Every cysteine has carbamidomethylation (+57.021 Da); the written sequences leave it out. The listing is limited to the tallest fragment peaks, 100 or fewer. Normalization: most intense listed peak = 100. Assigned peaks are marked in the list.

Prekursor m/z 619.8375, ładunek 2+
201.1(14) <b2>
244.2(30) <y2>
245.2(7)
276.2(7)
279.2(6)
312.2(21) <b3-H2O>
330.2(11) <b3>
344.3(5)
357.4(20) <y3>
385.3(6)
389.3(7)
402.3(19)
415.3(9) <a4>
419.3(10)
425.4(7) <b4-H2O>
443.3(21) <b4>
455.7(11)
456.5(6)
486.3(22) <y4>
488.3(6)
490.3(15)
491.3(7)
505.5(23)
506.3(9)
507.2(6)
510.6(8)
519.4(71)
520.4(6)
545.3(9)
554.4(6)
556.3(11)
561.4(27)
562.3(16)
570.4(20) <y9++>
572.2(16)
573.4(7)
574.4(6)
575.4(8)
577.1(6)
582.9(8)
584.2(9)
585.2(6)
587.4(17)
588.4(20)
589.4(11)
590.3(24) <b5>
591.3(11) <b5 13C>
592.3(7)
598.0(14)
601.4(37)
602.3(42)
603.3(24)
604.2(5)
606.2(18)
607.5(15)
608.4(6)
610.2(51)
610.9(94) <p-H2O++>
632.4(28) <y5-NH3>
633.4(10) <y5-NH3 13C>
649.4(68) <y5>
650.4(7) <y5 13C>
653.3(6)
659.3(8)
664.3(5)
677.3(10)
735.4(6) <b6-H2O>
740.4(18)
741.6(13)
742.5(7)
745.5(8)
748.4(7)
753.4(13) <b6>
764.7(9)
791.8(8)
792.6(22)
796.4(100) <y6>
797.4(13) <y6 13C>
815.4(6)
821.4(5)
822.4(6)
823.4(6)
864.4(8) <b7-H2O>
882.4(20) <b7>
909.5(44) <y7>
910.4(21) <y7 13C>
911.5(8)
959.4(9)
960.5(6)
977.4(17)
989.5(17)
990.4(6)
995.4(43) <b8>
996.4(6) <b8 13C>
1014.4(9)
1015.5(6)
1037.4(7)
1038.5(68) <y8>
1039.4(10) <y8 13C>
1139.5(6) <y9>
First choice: VTELFYEIPK, 99%
Molecular formula: C60H91N11O17; Calculated monoisotopic mass: 1237.6594 Da; Error: +0.8 ppm; Intensity explained: 47%; Backbone bonds with an ion: 8 of 9; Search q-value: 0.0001; Residues the ladder does not order: P9-K10

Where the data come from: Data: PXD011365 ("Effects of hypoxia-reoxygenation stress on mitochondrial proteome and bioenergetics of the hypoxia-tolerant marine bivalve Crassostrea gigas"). Species: Magallana gigas. Conditions of this sample: material: gill mitochondria; extract: phosphoprotein-enriched mitochondrial proteins. Digestion: trypsin. Fragment masses are of low resolution, good to about 0.5 m/z.